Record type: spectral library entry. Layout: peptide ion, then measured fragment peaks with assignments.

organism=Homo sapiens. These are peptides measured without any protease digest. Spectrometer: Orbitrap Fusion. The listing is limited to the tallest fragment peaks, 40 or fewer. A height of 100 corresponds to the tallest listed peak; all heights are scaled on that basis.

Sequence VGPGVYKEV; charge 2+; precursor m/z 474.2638
84.080	4	imm. K-NH3
86.096	3	?
118.085	4	y1+
127.086	4	internal GP-CO
129.102	17	a2+
136.075	3	imm. Y
155.081	7	internal GP
157.097	3	b2+
173.128	2	?
212.102	2	internal GPG
219.134	2	?
229.118	3	y2-H2O+
240.134	2	?
254.149	4	b3+
283.176	3	a4+
292.165	7	internal YK
311.171	2	b4+
357.213	2	y3-H2O+
375.224	4	y3+
389.219	2	?
410.240	3	b5+
421.209	2	internal YKE
538.288	9	y4+
545.309	2	internal PGVYK
577.300	4	?
637.356	2	y5+
674.353	4	internal PGVYKE
694.378	9	y6+
701.397	2	b7+
729.379	2	?
791.431	68	y7+
816.412	2	?
830.443	10	b8+
848.453	21	y8+
858.343	2	?
901.513	2	?
902.369	2	?
929.506	4	?
946.401	6	?
947.519	100	precursor+
Posterior probability: 99%

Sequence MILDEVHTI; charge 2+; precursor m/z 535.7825
84.081	3	?
86.096	18	imm. L/I
104.053	9	imm. M
110.071	11	imm. H
120.081	8	?
136.076	11	?
165.055	5	?
172.115	14	?
173.484	3	?
182.081	12	?
202.108	11	?
217.137	40	a2+
239.114	3	?
245.132	16	b2+
253.118	6	?
299.062	24	?
300.181	22	?
333.103	6	?
344.976	5	?
352.198	7	y3-H2O+
357.215	7	?
359.029	3	?
370.209	7	y3+
415.037	5	?
429.236	3	?
469.278	3	y4+
503.108	7	?
518.289	4	?
519.139	7	?
594.289	5	?
670.394	7	?
695.335	8	y6-H2O+
713.346	13	y6+
808.421	8	y7-H2O+
817.463	10	?
826.430	49	y7+
888.501	19	?
939.514	5	y8+
1052.546	3	?
1070.556	100	precursor+
Posterior probability: 99%

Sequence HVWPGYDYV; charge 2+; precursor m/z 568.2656
86.097	14	?
91.054	3	?
110.072	8	imm. H
118.087	13	y1+
119.049	3	?
120.081	11	?
132.102	3	?
136.076	77	imm. Y
155.082	2	internal PG
159.092	3	imm. W
166.087	3	?
173.486	4	?
187.144	2	?
209.140	8	a2+
237.135	12	b2+
251.103	4	internal YD-CO
276.146	15	?
279.098	5	internal YD
281.150	14	y2+
341.162	2	internal WPG
405.205	16	b3-H2O+
423.215	26	b3+
433.173	10	internal PGYD
487.214	3	?
502.254	5	b4-H2O+
509.254	2	?
577.290	11	b5+
619.252	12	?
633.374	9	?
695.307	3	y6-H2O+
713.316	12	y6+
740.352	15	b6+
855.378	100	b7+
902.474	3	?
969.397	4	?
990.449	11	a8+
1004.517	2	?
1018.441	58	b8+
1117.510	5	?
1134.463	5	?
Posterior probability: 99%